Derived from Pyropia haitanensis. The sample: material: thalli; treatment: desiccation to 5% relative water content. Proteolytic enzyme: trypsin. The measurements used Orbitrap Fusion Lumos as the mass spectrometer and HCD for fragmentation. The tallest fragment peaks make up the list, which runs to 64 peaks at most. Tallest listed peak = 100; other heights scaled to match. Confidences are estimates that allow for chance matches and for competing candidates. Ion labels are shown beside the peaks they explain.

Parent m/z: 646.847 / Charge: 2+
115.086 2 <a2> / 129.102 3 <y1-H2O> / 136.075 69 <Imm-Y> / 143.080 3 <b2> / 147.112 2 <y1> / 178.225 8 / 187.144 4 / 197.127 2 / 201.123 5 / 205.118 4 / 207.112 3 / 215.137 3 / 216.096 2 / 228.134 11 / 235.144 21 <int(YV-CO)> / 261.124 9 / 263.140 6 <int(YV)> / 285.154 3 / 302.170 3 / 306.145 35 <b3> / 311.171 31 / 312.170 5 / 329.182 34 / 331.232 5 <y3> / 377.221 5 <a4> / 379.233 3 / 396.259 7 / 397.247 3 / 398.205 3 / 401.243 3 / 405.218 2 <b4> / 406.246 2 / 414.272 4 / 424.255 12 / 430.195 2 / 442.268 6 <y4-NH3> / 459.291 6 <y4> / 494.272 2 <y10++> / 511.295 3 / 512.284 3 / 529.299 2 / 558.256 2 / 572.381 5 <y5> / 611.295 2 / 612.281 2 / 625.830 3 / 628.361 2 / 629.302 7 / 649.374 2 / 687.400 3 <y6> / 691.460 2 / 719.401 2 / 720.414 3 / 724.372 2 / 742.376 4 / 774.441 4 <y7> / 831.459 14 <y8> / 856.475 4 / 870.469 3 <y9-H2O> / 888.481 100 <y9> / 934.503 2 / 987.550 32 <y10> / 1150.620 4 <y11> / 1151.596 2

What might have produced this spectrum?
1. AAYVGGSDLQALK	almost certain, 99%